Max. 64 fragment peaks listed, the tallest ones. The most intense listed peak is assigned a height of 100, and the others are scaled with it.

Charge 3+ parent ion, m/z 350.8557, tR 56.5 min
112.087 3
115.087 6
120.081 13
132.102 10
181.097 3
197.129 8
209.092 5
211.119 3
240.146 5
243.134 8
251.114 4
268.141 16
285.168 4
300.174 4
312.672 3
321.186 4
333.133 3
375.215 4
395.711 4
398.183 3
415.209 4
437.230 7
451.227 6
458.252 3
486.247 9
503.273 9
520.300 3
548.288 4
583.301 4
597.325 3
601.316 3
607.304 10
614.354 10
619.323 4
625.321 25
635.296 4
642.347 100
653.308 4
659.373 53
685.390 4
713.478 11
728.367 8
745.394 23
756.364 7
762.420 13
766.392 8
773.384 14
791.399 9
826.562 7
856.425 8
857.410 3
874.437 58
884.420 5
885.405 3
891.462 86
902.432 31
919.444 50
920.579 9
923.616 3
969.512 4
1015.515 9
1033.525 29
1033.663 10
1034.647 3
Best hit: QRFARMEL (very high)
Mods: none
Molecular formula: C45H75N15O12S
Theoretical neutral mass: 1049.5440 Da
Precursor mass error: +1.2 ppm
Bonds covered: 6 of 7
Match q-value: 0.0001
Protein: Probable ATP-dependent RNA helicase DDX47 (DDX47, Q9H0S4)
Residues: 407-414
Precursor neutral mass: 1049.545 Da
Ion assignments:
112.087 3 R-NH3 immonium
115.087 6 ?
120.081 13 F immonium
132.102 10 y1
181.097 3 ?
197.129 8 ?
209.092 5 ?
211.119 3 ?
240.146 5 ?
243.134 8 y2-H2O
251.114 4 ?
268.141 16 b2-NH3
285.168 4 b2
300.174 4 ?
312.672 3 ?
321.186 4 b5-H2O++
333.133 3 ?
375.215 4 int RFA
395.711 4 b6++
398.183 3 ?
415.209 4 b3-NH3
437.230 7 ?
451.227 6 b7-H2O++
458.252 3 ?
486.247 9 b4-NH3
503.273 9 b4
520.300 3 ?
548.288 4 y4
583.301 4 ?
597.325 3 ?
601.316 3 y5-H2O
607.304 10 ?
614.354 10 ?
619.323 4 y5
625.321 25 ?
635.296 4 ?
642.347 100 b5-NH3
653.308 4 ?
659.373 53 b5
685.390 4 ?
713.478 11 ?
728.367 8 ?
745.394 23 ?
756.364 7 ?
762.420 13 ?
766.392 8 y6
773.384 14 b6-NH3
791.399 9 ?
826.562 7 ?
856.425 8 ?
857.410 3 ?
874.437 58 ?
884.420 5 ?
885.405 3 ?
891.462 86 ?
902.432 31 b7-NH3
919.444 50 ?
920.579 9 ?
923.616 3 ?
969.512 4 ?
1015.515 9 ?
1033.525 29 ?
1033.663 10 ?
1034.647 3 ?

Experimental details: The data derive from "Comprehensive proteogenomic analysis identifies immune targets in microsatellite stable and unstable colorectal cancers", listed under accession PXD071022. The biological material was derived from Homo sapiens. Recorded for this sample: material: primary tumor tissue (colon); clinical group: colorectal adenocarcinoma; extract: HLA class I peptides (W6/32 immunoprecipitation). Digestion enzyme: none used. Instrument used: Orbitrap Ascend.